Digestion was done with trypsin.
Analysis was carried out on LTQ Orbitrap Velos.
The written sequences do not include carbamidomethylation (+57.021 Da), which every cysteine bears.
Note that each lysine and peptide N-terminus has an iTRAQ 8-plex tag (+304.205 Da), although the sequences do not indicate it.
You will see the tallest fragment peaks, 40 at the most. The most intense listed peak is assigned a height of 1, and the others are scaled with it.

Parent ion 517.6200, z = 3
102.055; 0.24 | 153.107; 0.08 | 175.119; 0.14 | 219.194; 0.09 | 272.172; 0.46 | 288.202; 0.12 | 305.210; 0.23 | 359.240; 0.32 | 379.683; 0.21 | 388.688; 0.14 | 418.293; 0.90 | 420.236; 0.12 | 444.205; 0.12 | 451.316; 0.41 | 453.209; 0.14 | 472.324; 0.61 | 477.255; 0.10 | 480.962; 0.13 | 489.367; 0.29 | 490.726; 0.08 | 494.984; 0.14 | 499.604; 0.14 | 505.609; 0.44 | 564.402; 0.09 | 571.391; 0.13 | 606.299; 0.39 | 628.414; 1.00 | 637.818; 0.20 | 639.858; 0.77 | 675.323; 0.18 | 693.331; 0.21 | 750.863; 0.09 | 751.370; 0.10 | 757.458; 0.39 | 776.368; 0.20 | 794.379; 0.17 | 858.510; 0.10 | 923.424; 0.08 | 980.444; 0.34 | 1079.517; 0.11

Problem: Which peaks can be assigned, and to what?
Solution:
102.055 → Imm-E
175.119 → y1
288.202 → y2
305.210 → cleaved tag
359.240 → y3
420.236 → b1
472.324 → y4
477.255 → b2
571.391 → y5
606.299 → b3
628.414 → y6
675.323 → b4-H2O
693.331 → b4
757.458 → y7
776.368 → b5-H2O
794.379 → b5
858.510 → y8
923.424 → b6
980.444 → b7
1079.517 → b8

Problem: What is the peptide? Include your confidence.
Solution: DGESTEGVLAIR (90%)

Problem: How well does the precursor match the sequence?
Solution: The error is +8.2 ppm, given a calculated m/z of 517.6158.

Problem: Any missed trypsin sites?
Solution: No.